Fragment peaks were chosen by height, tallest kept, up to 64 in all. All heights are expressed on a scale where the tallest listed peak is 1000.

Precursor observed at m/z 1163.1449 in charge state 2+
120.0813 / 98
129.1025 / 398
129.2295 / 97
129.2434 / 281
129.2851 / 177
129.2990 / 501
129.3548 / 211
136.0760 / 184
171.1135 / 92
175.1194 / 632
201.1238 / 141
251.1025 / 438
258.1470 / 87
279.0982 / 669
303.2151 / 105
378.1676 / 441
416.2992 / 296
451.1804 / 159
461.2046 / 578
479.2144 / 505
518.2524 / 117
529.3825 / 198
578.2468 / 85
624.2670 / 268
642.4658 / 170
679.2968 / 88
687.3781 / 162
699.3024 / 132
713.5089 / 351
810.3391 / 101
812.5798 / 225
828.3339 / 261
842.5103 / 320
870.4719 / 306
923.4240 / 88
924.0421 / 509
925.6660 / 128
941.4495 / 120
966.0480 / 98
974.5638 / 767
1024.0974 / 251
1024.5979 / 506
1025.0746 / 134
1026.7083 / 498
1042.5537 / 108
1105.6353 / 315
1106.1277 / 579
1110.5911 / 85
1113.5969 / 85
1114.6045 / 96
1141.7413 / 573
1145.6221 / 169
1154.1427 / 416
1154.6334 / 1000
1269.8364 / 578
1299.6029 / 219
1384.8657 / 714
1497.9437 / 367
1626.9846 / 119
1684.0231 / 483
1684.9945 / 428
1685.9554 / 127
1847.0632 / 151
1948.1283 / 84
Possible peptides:
* DYVTYGEIDKDTLVALILKR | 99%
Formula: C106H173N25O33
Theoretical neutral mass: 2324.2628 Da
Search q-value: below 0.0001
Species: Methanococcus maripaludis
Residues the ladder does not order: none
Assigned peaks:
136.0760 → imm. Y
171.1135 → int VA
175.1194 → y_1
201.1238 → int VT
251.1025 → a_2
279.0982 → b_2
303.2151 → y_2
378.1676 → b_3
416.2992 → y_3
461.2046 → b_4-H2O
479.2144 → b_4
529.3825 → y_4
624.2670 → b_5-H2O
642.4658 → y_5
699.3024 → b_6
713.5089 → y_6
810.3391 → b_7-H2O
812.5798 → y_7
828.3339 → b_7
842.5103 → y_15++
923.4240 → b_8-H2O
924.0421 → y_16++
925.6660 → y_8
966.0480 → y_17-NH3++
974.5638 → y_17++
1024.0974 → y_18++
1024.5979 → y_18++ isotope
1026.7083 → y_9
1105.6353 → y_19++
1106.1277 → y_19++ isotope
1141.7413 → y_10
1154.1427 → p-H2O++
1154.6334 → p-NH3++
1269.8364 → y_11
1384.8657 → y_12
1497.9437 → y_13
1626.9846 → y_14
1684.0231 → y_15
1847.0632 → y_16
1948.1283 → y_17

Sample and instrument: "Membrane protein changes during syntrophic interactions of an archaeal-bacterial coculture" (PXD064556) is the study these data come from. Species listed for the study: Nitratidesulfovibrio vulgaris str. Hildenborough and Methanococcus maripaludis S2. Experimental condition: treatment: monoculture; material: whole cells; medium: CCMA medium, anaerobic, 37 °C; time: stationary phase. The proteins were cleaved with trypsin. Instrument = Orbitrap Exploris 480; fragmentation = HCD.